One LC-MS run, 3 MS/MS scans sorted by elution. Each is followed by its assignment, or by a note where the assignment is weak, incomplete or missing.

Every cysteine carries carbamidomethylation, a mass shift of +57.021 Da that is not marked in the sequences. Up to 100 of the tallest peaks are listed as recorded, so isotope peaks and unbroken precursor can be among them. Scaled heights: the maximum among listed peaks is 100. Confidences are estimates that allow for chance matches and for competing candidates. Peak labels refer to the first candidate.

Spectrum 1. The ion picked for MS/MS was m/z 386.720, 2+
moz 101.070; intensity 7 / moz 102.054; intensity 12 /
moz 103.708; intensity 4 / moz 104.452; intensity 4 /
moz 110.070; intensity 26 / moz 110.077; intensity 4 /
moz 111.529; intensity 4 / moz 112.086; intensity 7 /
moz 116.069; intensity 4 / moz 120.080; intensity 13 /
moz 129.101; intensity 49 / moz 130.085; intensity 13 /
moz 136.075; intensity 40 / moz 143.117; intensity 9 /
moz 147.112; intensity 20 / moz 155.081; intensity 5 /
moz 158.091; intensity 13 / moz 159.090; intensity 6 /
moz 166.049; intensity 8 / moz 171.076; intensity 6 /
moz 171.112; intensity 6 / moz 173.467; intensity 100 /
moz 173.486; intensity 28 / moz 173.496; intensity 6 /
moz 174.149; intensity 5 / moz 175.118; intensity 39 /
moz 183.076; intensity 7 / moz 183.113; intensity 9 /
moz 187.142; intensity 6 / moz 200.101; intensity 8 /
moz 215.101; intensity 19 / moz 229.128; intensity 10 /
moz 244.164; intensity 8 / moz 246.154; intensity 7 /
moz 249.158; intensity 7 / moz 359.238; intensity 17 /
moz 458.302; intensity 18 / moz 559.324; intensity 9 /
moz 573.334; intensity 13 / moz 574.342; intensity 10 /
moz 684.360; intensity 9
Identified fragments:
| m/z | ion |
|---|---|
| 175.12 | y1 |
| 246.15 | y2 |
| 359.24 | y3 |
| 458.30 | y4 |
| 573.33 | y5 |
| 200.10 | b2 |
| 158.09 | y1-NH3 |
| 229.13 | y2-NH3 |
| 684.36 | y6-NH3 |
| 183.08 | b2-NH3 |
| 101.07 | imm Q |
| 112.09 | imm R-NH3 |
| 574.34 | y5 iso1 |
Proposed sequence: AQDVLAR
Probability: 90%
Monoisotopic mass: 771.4239 Da
Precursor neutral mass: 771.425 Da
Residues whose order the peaks leave open: A1-Q2

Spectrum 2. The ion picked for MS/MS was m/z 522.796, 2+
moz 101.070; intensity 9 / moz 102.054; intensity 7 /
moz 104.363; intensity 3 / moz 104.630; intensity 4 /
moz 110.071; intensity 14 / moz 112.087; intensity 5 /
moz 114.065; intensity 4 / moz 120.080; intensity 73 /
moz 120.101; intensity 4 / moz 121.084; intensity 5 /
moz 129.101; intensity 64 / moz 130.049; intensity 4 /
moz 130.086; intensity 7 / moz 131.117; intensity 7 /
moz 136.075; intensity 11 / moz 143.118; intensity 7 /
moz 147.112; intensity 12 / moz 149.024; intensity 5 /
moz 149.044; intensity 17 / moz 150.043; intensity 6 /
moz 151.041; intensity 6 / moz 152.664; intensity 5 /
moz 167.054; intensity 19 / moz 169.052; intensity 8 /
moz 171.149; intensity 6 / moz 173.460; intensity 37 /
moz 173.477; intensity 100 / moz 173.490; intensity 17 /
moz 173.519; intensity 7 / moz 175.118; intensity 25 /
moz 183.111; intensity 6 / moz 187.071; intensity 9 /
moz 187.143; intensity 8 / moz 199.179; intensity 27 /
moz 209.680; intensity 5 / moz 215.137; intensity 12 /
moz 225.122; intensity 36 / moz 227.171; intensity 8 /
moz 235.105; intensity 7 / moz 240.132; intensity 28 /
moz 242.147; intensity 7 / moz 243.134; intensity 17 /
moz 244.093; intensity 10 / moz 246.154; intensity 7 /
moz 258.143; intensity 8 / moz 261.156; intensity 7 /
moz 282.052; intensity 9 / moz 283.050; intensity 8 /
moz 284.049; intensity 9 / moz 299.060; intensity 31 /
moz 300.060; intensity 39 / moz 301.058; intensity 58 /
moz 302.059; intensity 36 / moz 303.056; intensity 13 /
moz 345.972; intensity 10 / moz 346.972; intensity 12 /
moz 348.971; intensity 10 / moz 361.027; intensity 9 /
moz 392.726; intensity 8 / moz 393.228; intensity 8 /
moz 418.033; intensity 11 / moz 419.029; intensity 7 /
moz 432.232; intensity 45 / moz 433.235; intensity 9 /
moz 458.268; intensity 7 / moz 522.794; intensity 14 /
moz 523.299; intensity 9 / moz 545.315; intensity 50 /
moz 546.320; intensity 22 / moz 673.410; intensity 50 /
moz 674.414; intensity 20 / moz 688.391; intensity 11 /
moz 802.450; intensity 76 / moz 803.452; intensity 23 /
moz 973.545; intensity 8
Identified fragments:
| m/z | ion |
|---|---|
| 175.12 | y1 |
| 246.15 | y2 |
| 432.23 | y3 |
| 545.32 | y4 |
| 673.41 | y5 |
| 802.45 | y6 |
| 458.27 | y7^2 |
| 130.05 | b1 |
| 243.13 | b2 |
| 392.73 | y6-H2O^2 |
| 225.12 | b2-H2O |
| 102.05 | a1 |
| 215.14 | a2 |
| 522.79 | p^2 |
| 112.09 | imm R-NH3 |
| 393.23 | y6-H2O^2 iso1 |
| 433.24 | y3 iso1 |
| 523.30 | p^2 iso1 |
| 546.32 | y4 iso1 |
| 674.41 | y5 iso1 |
| 803.45 | y6 iso1 |
Proposed sequence: (ac)-SIEKIWAR
Probability: 98%
Monoisotopic mass: 1043.5764 Da
Precursor neutral mass: 1043.577 Da
Residues whose order the peaks leave open: none

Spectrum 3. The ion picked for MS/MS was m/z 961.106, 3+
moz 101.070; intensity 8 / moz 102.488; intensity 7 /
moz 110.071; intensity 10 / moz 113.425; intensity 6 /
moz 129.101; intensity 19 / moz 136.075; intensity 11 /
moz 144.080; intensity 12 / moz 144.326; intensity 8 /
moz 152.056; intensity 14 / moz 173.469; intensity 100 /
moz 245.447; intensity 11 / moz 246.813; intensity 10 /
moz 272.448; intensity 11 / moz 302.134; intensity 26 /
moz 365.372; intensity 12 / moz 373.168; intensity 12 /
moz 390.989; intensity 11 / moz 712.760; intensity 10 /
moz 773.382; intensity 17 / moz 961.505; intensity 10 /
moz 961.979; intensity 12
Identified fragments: none
Proposed sequence: unknown
Precursor neutral mass: 2880.296 Da

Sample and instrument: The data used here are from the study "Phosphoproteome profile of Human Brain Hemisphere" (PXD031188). The sample derives from Homo sapiens. The digesting enzyme was trypsin. The measurements used Orbitrap Fusion as the mass spectrometer and HCD for fragmentation.